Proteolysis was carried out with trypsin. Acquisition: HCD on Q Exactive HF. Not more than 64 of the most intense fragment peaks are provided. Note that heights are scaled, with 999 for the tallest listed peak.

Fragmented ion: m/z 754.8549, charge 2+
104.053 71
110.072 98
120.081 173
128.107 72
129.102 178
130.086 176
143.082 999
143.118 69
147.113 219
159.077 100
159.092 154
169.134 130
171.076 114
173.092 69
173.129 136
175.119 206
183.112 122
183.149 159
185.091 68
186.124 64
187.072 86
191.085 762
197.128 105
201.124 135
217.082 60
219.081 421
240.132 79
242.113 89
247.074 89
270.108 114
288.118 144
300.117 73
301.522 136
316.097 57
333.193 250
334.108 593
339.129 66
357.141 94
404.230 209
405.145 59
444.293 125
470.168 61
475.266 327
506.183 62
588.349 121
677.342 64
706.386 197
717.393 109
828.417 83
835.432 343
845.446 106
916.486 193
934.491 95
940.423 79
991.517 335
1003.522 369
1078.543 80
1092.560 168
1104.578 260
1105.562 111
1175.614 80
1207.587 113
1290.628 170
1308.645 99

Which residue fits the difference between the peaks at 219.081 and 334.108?
Measured gap 115.027 versus residue mass 115.027: a match to aspartate (D).

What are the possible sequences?
1. SMDATSAQELAAWK, 99%

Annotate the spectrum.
[(143.082, "int AA"), (191.085, "a2+"), (334.108, "b3+"), (219.081, "b2+"), (1003.522, "y9+"), (475.266, "y4+"), (1104.578, "y10+"), (333.193, "y2+"), (147.113, "y1+"), (404.230, "y3+"), (916.486, "y8+"), (129.102, "y1-H2O+"), (130.086, "y1-NH3+"), (1290.628, "y12+"), (159.092, "imm(W)"), (288.118, "int DAT"), (588.349, "y5+"), (270.108, "int DAT-H2O"), (717.393, "y6+"), (845.446, "y7+"), (159.077, "int SA"), (247.074, "int MD"), (187.072, "int DA"), (828.417, "y7-NH3+"), (1175.614, "y11+"), (104.053, "imm(M)"), (173.092, "int AT"), (506.183, "b5+"), (405.145, "b4+"), (316.097, "b3-H2O+")]
Looks chimeric with: VTTDTGVEFDAVVR (2+), giving y1+ 175.119, b2+ 201.124, y4+ 444.293, y6+ 706.386, y7+ 835.432, y9+ 991.517, y12+ 1308.645